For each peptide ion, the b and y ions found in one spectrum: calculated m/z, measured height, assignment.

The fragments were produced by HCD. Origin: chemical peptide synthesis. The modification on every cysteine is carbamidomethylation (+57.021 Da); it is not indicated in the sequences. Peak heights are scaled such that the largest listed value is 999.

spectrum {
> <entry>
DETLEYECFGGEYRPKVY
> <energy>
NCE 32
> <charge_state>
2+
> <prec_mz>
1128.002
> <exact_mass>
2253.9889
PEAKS
346.124 <999> b3
1068.547 <729> y9
245.077 <579> b2
1215.616 <400> y10
588.251 <390> b5
825.462 <390> y6
1375.646 <350> y11
1504.689 <240> y12
1011.526 <220> y8
459.209 <200> b4
662.398 <170> y5
834.380 <170> y13++
506.297 <130> y4
751.314 <120> b6
}

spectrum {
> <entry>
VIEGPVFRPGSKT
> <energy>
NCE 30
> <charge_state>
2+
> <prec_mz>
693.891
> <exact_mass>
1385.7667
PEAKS
1174.621 <999> y11
213.160 <799> b2
1045.579 <779> y10
587.814 <709> y11++
523.293 <569> y10++
988.557 <539> y9
644.356 <320> y12++
494.782 <280> y9++
792.436 <280> y7
342.202 <260> b3
489.267 <190> y5
645.368 <150> y6
898.515 <110> b8
399.224 <80> b4
891.505 <70> y8
248.160 <60> y2
1139.621 <40> b11
1287.706 <40> y12
120.066 <30> y1
496.277 <30> b5
595.345 <20> b6
}

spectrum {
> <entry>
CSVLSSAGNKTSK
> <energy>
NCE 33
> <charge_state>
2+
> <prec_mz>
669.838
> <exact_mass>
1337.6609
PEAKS
879.453 <999> y9
347.138 <789> b3
992.537 <709> y10
248.070 <440> b2
792.421 <390> y8
634.352 <220> y6
705.389 <200> y7
1091.605 <190> y11
234.145 <100> y2
335.193 <100> y3
460.222 <90> b4
147.113 <70> y1
463.287 <70> y4
546.306 <70> y11++
496.772 <60> y10++
589.822 <50> y12++
1178.638 <50> y12
440.230 <30> y9++
547.254 <20> b5
577.330 <20> y5
1105.531 <20> b11
}

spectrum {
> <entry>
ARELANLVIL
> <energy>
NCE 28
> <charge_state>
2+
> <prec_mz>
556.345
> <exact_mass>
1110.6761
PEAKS
867.505 <999> b8
768.436 <519> b7
245.186 <320> y2
384.722 <230> b7++
655.352 <180> b6
434.256 <110> b8++
980.589 <90> b9
132.102 <50> y1
328.180 <30> b6++
541.309 <20> b5
490.798 <10> b9++
}

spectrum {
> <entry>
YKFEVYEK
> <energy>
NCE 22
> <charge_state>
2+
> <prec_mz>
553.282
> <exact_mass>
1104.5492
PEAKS
814.398 <999> y6
292.166 <649> b2
471.750 <280> y7++
667.345 <160> b5
439.234 <110> b3
147.113 <90> y1
538.287 <80> y4
959.451 <50> b7
276.155 <40> y2
568.277 <30> b4
942.493 <30> y7
830.408 <20> b6
}

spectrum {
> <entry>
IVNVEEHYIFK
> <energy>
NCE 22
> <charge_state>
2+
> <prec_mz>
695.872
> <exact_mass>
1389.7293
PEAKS
589.796 <999> y9++
1178.584 <509> y9
965.473 <410> y7
327.203 <360> b3
639.330 <360> y10++
213.160 <350> b2
294.181 <250> y2
1097.563 <180> b9
1064.541 <170> y8
836.430 <140> y6
147.113 <130> y1
426.271 <120> b4
1244.631 <110> b10
707.388 <100> y5
570.329 <90> y4
407.265 <70> y3
821.415 <60> b7
984.479 <60> b8
555.314 <50> b5
684.356 <40> b6
532.774 <30> y8++
1277.652 <30> y10
483.240 <20> y7++
}

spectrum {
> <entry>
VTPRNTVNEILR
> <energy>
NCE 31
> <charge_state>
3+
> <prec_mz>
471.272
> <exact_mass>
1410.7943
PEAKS
606.346 <999> y10++
644.373 <250> y5
201.123 <120> b2
656.870 <100> y11++
530.330 <60> y4
669.368 <60> b6
175.119 <50> y1
288.203 <40> y2
401.287 <40> y3
568.320 <30> b5
958.532 <20> y8
557.820 <10> y9++
768.436 <10> b7
}

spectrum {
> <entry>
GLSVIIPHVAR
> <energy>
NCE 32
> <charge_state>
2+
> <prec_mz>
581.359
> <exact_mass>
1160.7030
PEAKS
579.336 <999> y5
805.504 <549> y7
692.420 <430> y6
991.605 <170> y9
258.145 <150> b3
357.213 <140> b4
290.172 <110> y5++
171.113 <100> b2
904.573 <100> y8
470.297 <90> b5
496.306 <50> y9++
346.714 <40> y6++
175.119 <30> y1
482.283 <30> y4
246.156 <20> y2
345.224 <20> y3
403.256 <20> y7++
452.790 <20> y8++
583.381 <10> b6
}

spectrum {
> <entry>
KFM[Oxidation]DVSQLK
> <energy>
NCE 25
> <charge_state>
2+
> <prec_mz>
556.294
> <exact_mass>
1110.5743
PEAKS
983.487 <999> y8
836.418 <422> y7
574.356 <401> y5
965.476 <360> b8
147.113 <340> y1
852.392 <319> b7
492.247 <299> y8++
538.233 <257> b4
260.197 <237> y2
475.287 <165> y4
689.383 <165> y6
276.171 <144> b2
637.301 <113> b5
724.333 <72> b6
423.206 <31> b3
426.700 <31> b7++
}

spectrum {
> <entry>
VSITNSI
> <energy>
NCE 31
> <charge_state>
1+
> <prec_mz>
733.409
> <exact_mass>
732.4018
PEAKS
401.239 <999> b4
187.108 <959> b2
219.134 <939> y2
434.225 <919> y4
333.177 <599> y3
300.192 <400> b3
602.314 <400> b6
515.282 <360> b5
}

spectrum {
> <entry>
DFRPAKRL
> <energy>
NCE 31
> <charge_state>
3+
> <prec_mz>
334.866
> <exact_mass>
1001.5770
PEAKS
370.748 <999> y6++
444.282 <929> y7++
584.388 <410> y5
487.335 <350> y4
416.298 <340> y3
292.698 <310> y5++
419.204 <250> b3
288.203 <200> y2
210.106 <100> b3++
132.102 <10> y1
263.103 <10> b2
715.389 <10> b6
}